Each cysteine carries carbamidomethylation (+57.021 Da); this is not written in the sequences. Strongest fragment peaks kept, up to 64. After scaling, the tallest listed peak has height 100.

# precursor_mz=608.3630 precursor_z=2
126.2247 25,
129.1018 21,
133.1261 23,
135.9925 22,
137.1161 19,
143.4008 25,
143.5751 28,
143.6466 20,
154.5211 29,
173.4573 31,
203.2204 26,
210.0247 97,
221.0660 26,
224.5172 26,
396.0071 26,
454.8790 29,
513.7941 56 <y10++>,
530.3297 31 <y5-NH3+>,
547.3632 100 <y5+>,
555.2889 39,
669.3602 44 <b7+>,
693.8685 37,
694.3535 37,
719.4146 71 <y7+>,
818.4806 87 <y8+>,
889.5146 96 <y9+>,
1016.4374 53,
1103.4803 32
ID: K(+4)GHAVGDIPGVR(+6), high
Modified residues: a SILAC label on K1 and a heavy SILAC label on R12
Calculated mass: 1214.7129 Da
Error: -1.2 ppm
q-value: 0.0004
Protein: Small ribosomal subunit protein uS12 (RPS23, P62266)
Precursor neutral mass: 1214.711 Da
Stretches of unproven order: K1-G2, G6-D7, I8-R12

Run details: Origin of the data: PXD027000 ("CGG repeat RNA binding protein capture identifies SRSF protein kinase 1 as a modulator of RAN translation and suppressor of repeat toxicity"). The sample was prepared from Homo sapiens. Sample details: strain: HEK293T; material: cells; extract: FLAG pull-down of PP7-tagged RNA. The peptides result from digestion with trypsin. Instrument and fragmentation method: Orbitrap Fusion, HCD.